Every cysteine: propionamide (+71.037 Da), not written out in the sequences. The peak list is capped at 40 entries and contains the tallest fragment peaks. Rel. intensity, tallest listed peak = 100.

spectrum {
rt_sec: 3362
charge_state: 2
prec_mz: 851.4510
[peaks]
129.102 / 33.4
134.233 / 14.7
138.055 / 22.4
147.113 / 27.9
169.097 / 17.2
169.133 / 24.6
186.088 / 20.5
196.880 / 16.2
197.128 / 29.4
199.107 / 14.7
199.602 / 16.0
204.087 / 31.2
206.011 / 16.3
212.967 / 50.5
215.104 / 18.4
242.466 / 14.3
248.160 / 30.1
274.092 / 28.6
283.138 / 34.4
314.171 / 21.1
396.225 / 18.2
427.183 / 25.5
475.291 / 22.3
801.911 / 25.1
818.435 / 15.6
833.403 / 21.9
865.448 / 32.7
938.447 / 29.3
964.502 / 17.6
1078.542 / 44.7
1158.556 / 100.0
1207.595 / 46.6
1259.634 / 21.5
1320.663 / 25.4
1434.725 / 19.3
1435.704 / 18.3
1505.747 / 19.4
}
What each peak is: 147.113 y1 +K, 248.160 y2 +T, 475.291 y4 +VQ, 865.448 y7 +NFE, 964.502 y8 +V, 1078.542 y9 +N, 1207.595 y10 +E, 1320.663 y11 +L, 1434.725 y12 +N, 1505.747 y13 +A, 801.911 y14 2+ +P, 197.128 b2 +VP, 129.102 y1-H2O, 169.133 a2, 283.138 int PAN, 396.225 int PANL
Sequence: VPANLENVNFEVQTK [90%]
Modified residues: none; Chemical formula: C75H120N20O25; Cleavages seen: 11 of 14; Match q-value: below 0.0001; Protein: Complement component C6 (C6, Q29RU4); Protein positions: 232-246; Precursor neutral mass: 1700.887 Da; Residues whose order the peaks leave open: N9-E11, V12-Q13

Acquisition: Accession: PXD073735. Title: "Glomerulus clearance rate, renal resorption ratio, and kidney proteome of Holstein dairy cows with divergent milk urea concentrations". Taxonomy: Bos taurus. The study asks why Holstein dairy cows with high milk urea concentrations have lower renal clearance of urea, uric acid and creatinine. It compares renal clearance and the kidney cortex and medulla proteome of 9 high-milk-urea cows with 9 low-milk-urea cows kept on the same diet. Sample conditions: strain: German Holstein; material: kidney cortex and medulla; medium: total mixed ration, 15% crude protein. The digestion used trypsin. Acquired on Q Exactive HF.